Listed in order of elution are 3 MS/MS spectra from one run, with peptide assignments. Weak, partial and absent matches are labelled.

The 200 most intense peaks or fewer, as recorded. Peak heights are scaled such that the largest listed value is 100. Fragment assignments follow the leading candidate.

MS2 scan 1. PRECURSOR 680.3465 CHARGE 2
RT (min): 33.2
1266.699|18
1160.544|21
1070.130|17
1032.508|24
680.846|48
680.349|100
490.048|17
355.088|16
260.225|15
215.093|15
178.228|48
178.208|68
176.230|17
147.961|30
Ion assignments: 1032.508 is y8, 1160.544 is y9, 680.349 is precursor^2, 680.846 is precursor^2 13C
First choice: KAQQELEEQTR
Posterior probability: 0.60

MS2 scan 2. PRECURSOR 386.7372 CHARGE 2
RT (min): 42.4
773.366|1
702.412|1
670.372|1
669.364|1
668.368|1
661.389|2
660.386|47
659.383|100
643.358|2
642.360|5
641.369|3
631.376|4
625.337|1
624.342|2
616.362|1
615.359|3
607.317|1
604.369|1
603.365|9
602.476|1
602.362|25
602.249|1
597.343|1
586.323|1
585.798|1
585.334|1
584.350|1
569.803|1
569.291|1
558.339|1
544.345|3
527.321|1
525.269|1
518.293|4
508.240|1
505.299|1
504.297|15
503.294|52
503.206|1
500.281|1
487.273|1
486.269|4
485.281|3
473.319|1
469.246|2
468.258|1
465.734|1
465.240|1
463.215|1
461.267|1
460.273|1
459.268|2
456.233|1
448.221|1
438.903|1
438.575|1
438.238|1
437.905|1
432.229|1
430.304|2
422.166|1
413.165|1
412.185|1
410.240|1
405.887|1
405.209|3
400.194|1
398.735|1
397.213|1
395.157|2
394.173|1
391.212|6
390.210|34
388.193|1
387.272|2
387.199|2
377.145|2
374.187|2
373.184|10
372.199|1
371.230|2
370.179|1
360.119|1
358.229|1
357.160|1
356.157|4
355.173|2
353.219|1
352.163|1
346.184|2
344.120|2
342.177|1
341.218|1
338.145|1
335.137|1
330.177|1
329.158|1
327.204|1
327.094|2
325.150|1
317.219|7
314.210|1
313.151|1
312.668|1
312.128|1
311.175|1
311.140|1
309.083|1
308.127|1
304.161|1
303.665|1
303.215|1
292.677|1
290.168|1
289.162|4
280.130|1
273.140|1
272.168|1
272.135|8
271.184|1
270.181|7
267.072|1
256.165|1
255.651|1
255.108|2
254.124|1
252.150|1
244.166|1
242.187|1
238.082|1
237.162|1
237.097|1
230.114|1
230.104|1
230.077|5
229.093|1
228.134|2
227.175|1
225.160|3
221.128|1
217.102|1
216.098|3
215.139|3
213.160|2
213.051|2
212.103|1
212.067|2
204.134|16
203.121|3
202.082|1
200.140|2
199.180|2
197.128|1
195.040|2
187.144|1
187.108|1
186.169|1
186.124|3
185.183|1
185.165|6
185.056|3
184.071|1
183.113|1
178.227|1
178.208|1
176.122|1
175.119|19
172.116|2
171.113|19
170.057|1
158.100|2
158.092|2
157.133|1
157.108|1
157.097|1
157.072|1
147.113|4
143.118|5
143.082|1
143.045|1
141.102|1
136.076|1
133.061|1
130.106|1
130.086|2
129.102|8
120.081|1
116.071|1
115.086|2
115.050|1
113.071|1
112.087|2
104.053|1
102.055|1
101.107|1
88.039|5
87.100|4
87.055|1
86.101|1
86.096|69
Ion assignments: 175.119 is y1, 289.162 is y2, 390.210 is y3, 503.294 is y4, 252.150 is y4^2, 602.362 is y5, 659.383 is y6, 171.113 is b2, 270.181 is b3, 157.108 is y1-H2O, 158.092 is y1-NH3, 272.135 is y2-NH3, 372.199 is y3-H2O, 373.184 is y3-NH3, 485.281 is y4-H2O, 486.269 is y4-NH3, 584.350 is y5-H2O, 585.334 is y5-NH3, 292.677 is y5-H2O^2, 641.369 is y6-H2O, 642.360 is y6-NH3, 143.118 is a2, 242.187 is a3, 129.102 is internal GV-CO, 157.097 is internal GV, 185.165 is internal VI-CO, 187.144 is internal IT-CO, 197.128 is internal IT-H2O, 213.160 is internal VI, 215.139 is internal IT, 216.098 is internal TN, 314.210 is internal VIT, 371.230 is internal GVIT, 86.096 is L/I immonium, 87.055 is N immonium, 112.087 is R-NH3 immonium, 87.100 is L/I immonium 13C, 130.106 is internal GV-CO 13C, 172.116 is b2 13C, 176.122 is y1 13C, 186.169 is internal VI-CO 13C, 217.102 is internal TN 13C, 271.184 is b3 13C, 273.140 is y2-NH3 13C, 290.168 is y2 13C, 374.187 is y3-NH3 13C, 391.212 is y3 13C, 487.273 is y4-NH3 13C, 504.297 is y4 13C, 505.299 is y4 13C2, 603.365 is y5 13C, 604.369 is y5 13C2, 643.358 is y6-NH3 13C, 660.386 is y6 13C, 661.389 is y6 13C2
First choice: IGVITNR
Posterior probability: 0.95
Another precursor seems to contribute: DNNLLGK [z=2] - 147.113 is y1, 204.134 is y2, 230.077 is b2, 317.219 is y3, 344.120 is b3, 430.304 is y4, 544.345 is y5

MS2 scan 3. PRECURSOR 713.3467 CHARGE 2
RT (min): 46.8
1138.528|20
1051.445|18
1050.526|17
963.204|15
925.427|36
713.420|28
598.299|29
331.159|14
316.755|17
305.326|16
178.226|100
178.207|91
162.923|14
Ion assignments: 925.427 is y9, 1138.528 is y12
First choice: VTSGGVSESPSGFSK
Posterior probability: 0.60

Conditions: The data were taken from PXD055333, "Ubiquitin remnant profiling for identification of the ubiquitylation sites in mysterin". Sample organism: Homo sapiens. Experimental condition: strain: HEK293T; material: cells; genotype: mysterin RING finger and ATPase mutant (H4014N/K2426A/K2775A) overexpression; extract: K-ε-GG ubiquitin remnant peptide enrichment. Peptides were generated by digestion with trypsin. The peptide ions were fragmented by HCD; the mass spectrometer was Orbitrap Fusion Lumos.